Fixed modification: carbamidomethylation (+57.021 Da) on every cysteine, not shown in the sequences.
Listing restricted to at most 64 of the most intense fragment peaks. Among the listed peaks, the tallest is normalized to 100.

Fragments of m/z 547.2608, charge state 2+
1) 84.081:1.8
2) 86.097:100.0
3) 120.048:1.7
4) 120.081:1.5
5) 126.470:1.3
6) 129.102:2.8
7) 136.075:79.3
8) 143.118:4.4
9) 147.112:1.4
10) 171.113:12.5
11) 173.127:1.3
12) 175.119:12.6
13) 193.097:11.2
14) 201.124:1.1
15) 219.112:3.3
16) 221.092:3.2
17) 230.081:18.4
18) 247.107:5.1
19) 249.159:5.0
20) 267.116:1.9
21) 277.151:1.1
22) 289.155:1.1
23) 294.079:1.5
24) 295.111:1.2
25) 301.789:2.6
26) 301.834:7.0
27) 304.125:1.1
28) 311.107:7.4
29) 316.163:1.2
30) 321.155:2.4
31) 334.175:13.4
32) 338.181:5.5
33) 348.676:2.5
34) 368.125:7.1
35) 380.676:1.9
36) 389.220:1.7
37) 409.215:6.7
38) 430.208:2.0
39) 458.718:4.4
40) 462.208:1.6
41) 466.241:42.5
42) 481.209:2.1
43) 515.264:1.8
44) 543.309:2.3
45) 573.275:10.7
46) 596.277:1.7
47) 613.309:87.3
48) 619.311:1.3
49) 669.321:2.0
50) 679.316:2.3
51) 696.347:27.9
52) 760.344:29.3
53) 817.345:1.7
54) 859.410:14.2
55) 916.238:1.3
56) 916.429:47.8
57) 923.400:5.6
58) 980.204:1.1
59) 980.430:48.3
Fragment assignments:
- 86.097: imm. L/I
- 120.081: imm. F
- 136.075: imm. Y
- 143.118: a(2)
- 171.113: b(2)
- 175.119: y(1)
- 193.097: internal GY-CO
- 221.092: internal GY
- 267.116: internal M(ox)F-CO
- 295.111: internal M(ox)F
- 311.107: internal YM(ox)
- 316.163: b(3)-H2O
- 321.155: y(2)-NH3
- 334.175: b(3)
- 338.181: y(2)
- 348.676: y(6)-CH4SO^2
- 368.125: internal GYM(ox)
- 380.676: y(6)^2
- 409.215: y(3)
- 430.208: y(7)-CH4SO^2
- 462.208: y(7)^2
- 466.241: y(4)
- 481.209: b(4)
- 515.264: precursor-CH4SO^2
- 596.277: y(5)-NH3
- 613.309: y(5)
- 696.347: y(6)-CH4SO
- 760.344: y(6)
- 859.410: y(7)-CH4SO
- 916.429: y(8)-CH4SO
- 923.400: y(7)
- 980.430: y(8)
Best candidate: IGYM(ox)FGAYR
Est. probability: 0.99
Alternative assignments: n/a
Modified residues: oxidation on M4
Elemental formula: C51H72N12O13S
Calculated mass: 1092.5063 Da
Error: +0.7 ppm
Bond coverage: 8 of 8
Taxon: Sordaria macrospora
Termini: one end was not made by the enzyme

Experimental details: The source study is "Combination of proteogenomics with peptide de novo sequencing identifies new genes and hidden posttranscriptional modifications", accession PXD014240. Source organism: Sordaria macrospora. Experimental condition: strain: R19027 (wild type); genotype: wild type; genome: PRJNA391581; material: mycelium; time: 7 days; medium: BMM liquid medium; method: trypsin digestion, pH 8. Peptides were generated by digestion with trypsin.